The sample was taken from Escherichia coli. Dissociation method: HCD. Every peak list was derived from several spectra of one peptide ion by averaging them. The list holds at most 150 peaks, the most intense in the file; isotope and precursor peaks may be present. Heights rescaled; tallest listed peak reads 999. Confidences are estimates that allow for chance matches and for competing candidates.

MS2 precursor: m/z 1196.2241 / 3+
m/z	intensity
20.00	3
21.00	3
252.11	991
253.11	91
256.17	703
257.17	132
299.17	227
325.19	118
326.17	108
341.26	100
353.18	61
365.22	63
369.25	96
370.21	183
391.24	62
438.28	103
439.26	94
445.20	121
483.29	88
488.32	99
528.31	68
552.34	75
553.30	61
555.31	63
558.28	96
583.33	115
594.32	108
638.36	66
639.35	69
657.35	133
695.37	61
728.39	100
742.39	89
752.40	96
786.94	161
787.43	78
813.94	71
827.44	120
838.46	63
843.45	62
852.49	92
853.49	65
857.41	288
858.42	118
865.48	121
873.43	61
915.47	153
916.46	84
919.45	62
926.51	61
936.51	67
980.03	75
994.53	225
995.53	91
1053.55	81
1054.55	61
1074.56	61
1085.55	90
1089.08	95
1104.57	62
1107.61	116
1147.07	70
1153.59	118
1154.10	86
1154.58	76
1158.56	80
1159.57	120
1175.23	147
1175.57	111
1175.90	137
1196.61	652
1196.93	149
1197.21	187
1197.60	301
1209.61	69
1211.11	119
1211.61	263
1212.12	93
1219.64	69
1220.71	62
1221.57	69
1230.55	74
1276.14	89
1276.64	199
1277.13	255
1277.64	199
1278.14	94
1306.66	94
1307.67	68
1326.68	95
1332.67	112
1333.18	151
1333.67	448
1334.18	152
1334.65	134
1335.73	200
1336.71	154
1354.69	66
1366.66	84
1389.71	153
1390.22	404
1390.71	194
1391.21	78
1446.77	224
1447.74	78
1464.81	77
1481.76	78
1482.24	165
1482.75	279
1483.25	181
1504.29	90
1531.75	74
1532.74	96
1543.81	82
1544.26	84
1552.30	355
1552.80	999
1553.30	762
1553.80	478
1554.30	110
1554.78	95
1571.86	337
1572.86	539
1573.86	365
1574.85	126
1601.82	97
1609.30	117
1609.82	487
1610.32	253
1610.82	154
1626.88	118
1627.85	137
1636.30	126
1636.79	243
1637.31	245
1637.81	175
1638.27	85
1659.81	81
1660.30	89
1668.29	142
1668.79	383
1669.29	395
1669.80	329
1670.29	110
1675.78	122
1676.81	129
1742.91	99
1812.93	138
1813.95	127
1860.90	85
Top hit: HNPEFTMMELYM[+15.9949]AYADYKDLIELTESLFR (possible); alternatively HNPEFTMM[+15.9949]ELYMAYADYKDLIELTESLFR (unlikely); alternatively HNPEFTM[+15.9949]MELYMAYADYKDLIELTESLFR (unlikely)
Too few site-determining ions to place the modification firmly.
Taxon: Escherichia coli
Peaks accounted for, assuming the first:
- 252.11: b2
- 253.11: b2 iso1
- 326.17: y5^2
- 752.40: y6
- 813.94: y13^2
- 865.48: y7
- 994.53: y8
- 995.53: y8 iso1
- 1107.61: y9
- 1220.71: y10
- 1230.55: b10
- 1335.73: y11
- 1446.77: y12-NH3
- 1609.82: y13-NH3
- 1610.82: y13-NH3 iso1
- 1626.88: y13
- 1627.85: y13 iso1
- 1636.30: y27-CH4SO^2
- 1636.79: y27-CH4SO^2 iso1
- 1637.31: y27-CH4SO^2 iso2
- 1637.81: y27-CH4SO^2 iso3
- 1659.81: y27-NH3^2
- 1660.30: y27-NH3^2 iso1
- 1668.29: y27^2
- 1668.79: y27^2 iso1
- 1669.29: y27^2 iso2
- 1669.80: y27^2 iso3
- 1812.93: y15
- 1813.95: y15 iso1